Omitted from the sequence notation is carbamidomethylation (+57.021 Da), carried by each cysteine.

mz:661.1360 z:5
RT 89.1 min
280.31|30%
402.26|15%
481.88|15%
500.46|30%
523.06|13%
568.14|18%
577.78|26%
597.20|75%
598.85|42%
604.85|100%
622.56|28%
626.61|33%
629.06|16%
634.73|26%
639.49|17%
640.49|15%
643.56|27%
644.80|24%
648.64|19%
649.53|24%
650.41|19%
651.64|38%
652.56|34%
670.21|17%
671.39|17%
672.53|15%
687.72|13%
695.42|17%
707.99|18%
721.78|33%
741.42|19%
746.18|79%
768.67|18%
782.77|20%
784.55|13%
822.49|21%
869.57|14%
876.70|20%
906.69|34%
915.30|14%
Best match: SSFPHANVLQHVTVNIDKAEDVPEDVRER [highly likely]
Modified residues: none
Chemical formula: C142H225N43O48
Error: -1.5 ppm
Backbone bonds with an ion: 4 of 28
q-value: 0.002
Protein's organism: Magallana gigas
Observed mass: 3300.644 Da
Explained peaks:
mz,ion
280.31,y4^2+
500.46,y8^2+
721.78,y12^2+
741.42,b7
768.67,b21^3+
915.30,b25^3+

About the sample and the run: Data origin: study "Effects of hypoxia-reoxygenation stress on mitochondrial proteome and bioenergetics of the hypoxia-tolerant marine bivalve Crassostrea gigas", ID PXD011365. The origin of the sample is Magallana gigas. Proteins were proteolysed with trypsin. Fragmentation used: CID. Expect fragment mass errors of up to 0.5 m/z.